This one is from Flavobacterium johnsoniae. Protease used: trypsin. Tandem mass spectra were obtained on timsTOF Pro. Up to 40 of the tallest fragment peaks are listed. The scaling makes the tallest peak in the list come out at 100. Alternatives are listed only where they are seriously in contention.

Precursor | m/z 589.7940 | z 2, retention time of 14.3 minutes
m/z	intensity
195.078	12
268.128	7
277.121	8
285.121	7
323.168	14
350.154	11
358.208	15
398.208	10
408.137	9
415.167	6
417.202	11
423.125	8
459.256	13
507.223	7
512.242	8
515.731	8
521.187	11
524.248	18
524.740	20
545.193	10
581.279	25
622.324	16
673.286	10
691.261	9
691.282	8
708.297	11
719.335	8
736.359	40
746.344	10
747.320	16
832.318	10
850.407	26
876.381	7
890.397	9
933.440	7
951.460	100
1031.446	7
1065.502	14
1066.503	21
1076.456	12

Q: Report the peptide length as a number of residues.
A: Residue count: 10.

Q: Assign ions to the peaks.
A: 358.208 = y3 | 459.256 = y4 | 622.324 = y5 | 736.359 = y6 | 850.407 = y7 | 951.460 = y8 | 1065.502 = y9 | 719.335 = y6-NH3 | 933.440 = y8-H2O | 524.248 = y9-H2O^2+ | 524.740 = y9-NH3^2+ | 581.279 = precursor-NH3^2+

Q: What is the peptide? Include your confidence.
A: INTNNYTNPK
Posterior probability: 99%

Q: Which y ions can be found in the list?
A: y3, y4, y5, y6, y7, y8 and y9.